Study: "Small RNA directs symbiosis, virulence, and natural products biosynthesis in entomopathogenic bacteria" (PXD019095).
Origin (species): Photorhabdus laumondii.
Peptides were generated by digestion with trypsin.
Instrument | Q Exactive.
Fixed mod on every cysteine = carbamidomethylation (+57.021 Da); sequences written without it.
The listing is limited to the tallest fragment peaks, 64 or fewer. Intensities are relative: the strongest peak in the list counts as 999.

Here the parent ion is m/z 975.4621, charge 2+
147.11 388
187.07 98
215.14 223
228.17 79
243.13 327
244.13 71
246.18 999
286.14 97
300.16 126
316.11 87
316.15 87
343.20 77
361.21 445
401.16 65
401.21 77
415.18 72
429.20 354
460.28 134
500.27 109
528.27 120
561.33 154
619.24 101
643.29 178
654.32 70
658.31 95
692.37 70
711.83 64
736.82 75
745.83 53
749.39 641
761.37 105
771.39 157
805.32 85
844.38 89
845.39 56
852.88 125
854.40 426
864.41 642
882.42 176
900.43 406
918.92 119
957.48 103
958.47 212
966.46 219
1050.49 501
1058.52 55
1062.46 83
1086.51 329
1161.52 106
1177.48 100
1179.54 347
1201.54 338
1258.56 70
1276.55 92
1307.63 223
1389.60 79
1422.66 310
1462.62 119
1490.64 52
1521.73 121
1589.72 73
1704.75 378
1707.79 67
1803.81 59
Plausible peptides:
1. LEGEVDKEWN(+0.98)GMTVDVK [99%]
Modified residues: deamidation on N10; Molecular formula: C84H132N20O31S; Error: +0.4 ppm; Explained intensity: 90%; Bonds covered: 16 of 16; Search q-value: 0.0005; Source protein: YgiW/YdeI family stress tolerance OB fold protein (GPY51_03035, A0A6L9JID1); Protein's organism: Photorhabdus laumondii; Neutral mass: 1948.910 Da; Stretches of unproven order: none
Interpreted peaks:
147.11  y1
246.18  y2
361.21  y3
460.28  y4
561.33  y5
692.37  y6
749.39  y7
864.41  y8
1050.49  y9
1179.54  y10
1307.63  y11
654.32  y11++
1422.66  y12
711.83  y12++
1521.73  y13
761.37  y13++
1707.79  y15
854.40  y15++
918.92  y16++
243.13  b2
300.16  b3
429.20  b4
528.27  b5
643.29  b6
771.39  b7
900.43  b8
1086.51  b9
1201.54  b10
1258.56  b11
1389.60  b12
1490.64  b13
745.83  b13++
1589.72  b14
1704.75  b15
852.88  b15++
1803.81  b16
228.17  y2-H2O
343.20  y3-H2O
1161.52  y10-H2O
845.39  y15-H2O++
882.42  b8-H2O
736.82  b13-H2O++
215.14  a2
500.27  a5
1058.52  a9
966.46  precursor-H2O++
187.07  internal EG
244.13  internal DK
286.14  internal GEV
316.11  internal EGE
316.15  internal TVD
415.18  internal EGEV